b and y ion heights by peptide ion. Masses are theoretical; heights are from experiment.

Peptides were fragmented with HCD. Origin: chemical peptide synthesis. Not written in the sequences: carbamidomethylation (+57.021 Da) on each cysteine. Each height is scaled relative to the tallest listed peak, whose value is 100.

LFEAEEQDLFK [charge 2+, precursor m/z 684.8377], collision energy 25
moz=147.113, rel=8, label=y1
moz=261.160, rel=71, label=b2
moz=294.181, rel=11, label=y2
moz=390.200, rel=26, label=y6++
moz=390.202, rel=26, label=b3
moz=407.265, rel=5, label=y3
moz=454.722, rel=1, label=y7++
moz=461.239, rel=10, label=b4
moz=490.240, rel=1, label=y8++
moz=522.292, rel=8, label=y4
moz=554.761, rel=4, label=y9++
moz=590.282, rel=4, label=b5
moz=628.296, rel=15, label=y10++
moz=650.351, rel=11, label=y5
moz=719.325, rel=2, label=b6
moz=779.393, rel=26, label=y6
moz=847.383, rel=1, label=b7
moz=908.436, rel=36, label=y7
moz=962.410, rel=4, label=b8
moz=979.473, rel=70, label=y8
moz=1075.494, rel=2, label=b9
moz=1108.516, rel=100, label=y9
moz=1222.563, rel=1, label=b10
moz=1255.584, rel=11, label=y10

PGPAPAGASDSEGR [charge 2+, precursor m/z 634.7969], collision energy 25
moz=155.081, rel=7, label=b2
moz=232.140, rel=8, label=y2
moz=252.134, rel=9, label=b3
moz=323.171, rel=67, label=b4
moz=420.224, rel=3, label=b5
moz=448.215, rel=10, label=y4
moz=473.715, rel=24, label=y10++
moz=491.261, rel=3, label=b6
moz=557.760, rel=57, label=y12++
moz=586.271, rel=19, label=y13++
moz=619.320, rel=2, label=b8
moz=650.274, rel=5, label=y6
moz=721.311, rel=2, label=y7
moz=778.333, rel=9, label=y8
moz=821.379, rel=8, label=b10
moz=849.370, rel=4, label=y9
moz=946.422, rel=100, label=y10
moz=1017.460, rel=3, label=y11
moz=1037.453, rel=6, label=b12
moz=1114.512, rel=3, label=y12
moz=1171.534, rel=4, label=y13

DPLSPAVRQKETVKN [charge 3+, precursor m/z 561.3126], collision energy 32
moz=133.061, rel=16, label=y1
moz=213.087, rel=36, label=b2
moz=261.156, rel=21, label=y2
moz=326.171, rel=26, label=b3
moz=360.224, rel=3, label=y3
moz=413.203, rel=24, label=b4
moz=461.272, rel=4, label=y4
moz=501.788, rel=1, label=y8++
moz=551.322, rel=3, label=y9++
moz=586.841, rel=2, label=y10++
moz=590.314, rel=3, label=y5
moz=635.367, rel=98, label=y11++
moz=661.857, rel=14, label=b12++
moz=678.883, rel=100, label=y12++
moz=718.409, rel=5, label=y6
moz=735.425, rel=48, label=y13++
moz=775.438, rel=2, label=b14++
moz=783.952, rel=2, label=y14++

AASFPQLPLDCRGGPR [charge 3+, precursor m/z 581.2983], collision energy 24
moz=143.081, rel=5, label=b2
moz=175.119, rel=1, label=y1
moz=230.114, rel=6, label=b3
moz=351.677, rel=5, label=y6++
moz=377.182, rel=2, label=b4
moz=465.732, rel=1, label=y8++
moz=474.235, rel=1, label=b5
moz=514.259, rel=8, label=y9++
moz=570.801, rel=4, label=y10++
moz=602.293, rel=1, label=b6
moz=634.830, rel=5, label=y11++
moz=683.356, rel=100, label=y12++
moz=702.346, rel=1, label=y6
moz=715.377, rel=1, label=b7
moz=756.891, rel=7, label=y13++
moz=800.407, rel=20, label=y14++
moz=835.925, rel=2, label=y15++
moz=1040.541, rel=1, label=b10

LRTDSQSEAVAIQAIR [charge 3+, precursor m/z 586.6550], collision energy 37
moz=175.119, rel=43, label=y1
moz=288.203, rel=9, label=y2
moz=359.240, rel=19, label=y3
moz=459.220, rel=5, label=b8++
moz=486.267, rel=14, label=b4
moz=487.299, rel=47, label=y4
moz=573.299, rel=11, label=b5
moz=600.383, rel=52, label=y5
moz=671.420, rel=100, label=y6
moz=701.358, rel=29, label=b6
moz=788.390, rel=11, label=b7
moz=841.525, rel=23, label=y8
moz=917.432, rel=38, label=b8
moz=988.469, rel=38, label=b9
moz=1087.538, rel=7, label=b10
moz=1158.575, rel=8, label=b11

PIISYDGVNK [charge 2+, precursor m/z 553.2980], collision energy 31
moz=147.113, rel=7, label=y1
moz=211.144, rel=82, label=b2
moz=261.156, rel=19, label=y2
moz=324.228, rel=13, label=b3
moz=360.224, rel=2, label=y3
moz=411.260, rel=3, label=b4
moz=417.246, rel=17, label=y4
moz=448.230, rel=1, label=y8++
moz=532.273, rel=8, label=y5
moz=689.350, rel=2, label=b6
moz=695.336, rel=13, label=y6
moz=746.372, rel=2, label=b7
moz=782.368, rel=55, label=y7
moz=845.440, rel=1, label=b8
moz=895.452, rel=100, label=y8
moz=1008.536, rel=16, label=y9

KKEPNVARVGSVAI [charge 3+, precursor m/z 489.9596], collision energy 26
moz=129.102, rel=3, label=b2++
moz=132.102, rel=42, label=y1
moz=203.139, rel=27, label=y2
moz=257.197, rel=2, label=b2
moz=299.171, rel=1, label=b5++
moz=302.207, rel=1, label=y3
moz=348.706, rel=1, label=b6++
moz=384.224, rel=1, label=b7++
moz=386.240, rel=3, label=b3
moz=446.261, rel=10, label=y5
moz=462.275, rel=1, label=b8++
moz=511.809, rel=1, label=b9++
moz=540.320, rel=1, label=b10++
moz=541.819, rel=1, label=y11++
moz=545.329, rel=1, label=y6
moz=583.836, rel=12, label=b11++
moz=597.336, rel=1, label=b5
moz=633.370, rel=72, label=b12++
moz=668.888, rel=100, label=b13++
moz=670.388, rel=1, label=y13++
moz=696.404, rel=1, label=b6
moz=701.430, rel=1, label=y7
moz=772.468, rel=2, label=y8
moz=871.536, rel=1, label=y9
moz=923.542, rel=1, label=b8